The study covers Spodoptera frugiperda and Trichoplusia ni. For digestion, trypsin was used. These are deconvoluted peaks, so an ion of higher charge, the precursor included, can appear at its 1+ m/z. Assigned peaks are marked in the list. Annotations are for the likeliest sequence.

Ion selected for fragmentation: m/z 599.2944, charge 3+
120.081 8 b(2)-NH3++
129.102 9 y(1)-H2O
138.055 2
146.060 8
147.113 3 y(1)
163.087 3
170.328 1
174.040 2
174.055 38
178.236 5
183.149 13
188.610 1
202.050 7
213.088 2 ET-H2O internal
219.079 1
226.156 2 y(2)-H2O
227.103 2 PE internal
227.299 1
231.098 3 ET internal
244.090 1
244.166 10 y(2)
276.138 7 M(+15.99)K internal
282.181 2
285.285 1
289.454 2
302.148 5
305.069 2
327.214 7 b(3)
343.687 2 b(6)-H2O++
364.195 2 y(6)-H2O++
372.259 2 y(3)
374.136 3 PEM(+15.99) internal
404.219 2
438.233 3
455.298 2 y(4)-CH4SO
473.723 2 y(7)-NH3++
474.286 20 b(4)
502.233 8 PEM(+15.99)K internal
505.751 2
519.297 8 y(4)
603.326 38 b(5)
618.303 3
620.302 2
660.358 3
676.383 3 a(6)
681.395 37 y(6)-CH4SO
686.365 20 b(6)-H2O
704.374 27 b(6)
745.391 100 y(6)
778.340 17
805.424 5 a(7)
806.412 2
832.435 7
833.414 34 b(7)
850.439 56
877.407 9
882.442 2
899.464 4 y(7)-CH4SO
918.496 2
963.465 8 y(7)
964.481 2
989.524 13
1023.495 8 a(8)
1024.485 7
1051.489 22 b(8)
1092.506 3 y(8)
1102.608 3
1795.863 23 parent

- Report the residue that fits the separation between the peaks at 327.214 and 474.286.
  The match is phenylalanine (F): gap 147.072, residue mass 147.068.

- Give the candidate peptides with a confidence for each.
  #1 RVAFETEW(+31.99)PEM(+15.99)KPK (strong)

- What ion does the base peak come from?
  The annotation at m/z 745.391 is y(6), which stands for the last 6 residues (PEMKPK), charge 1+.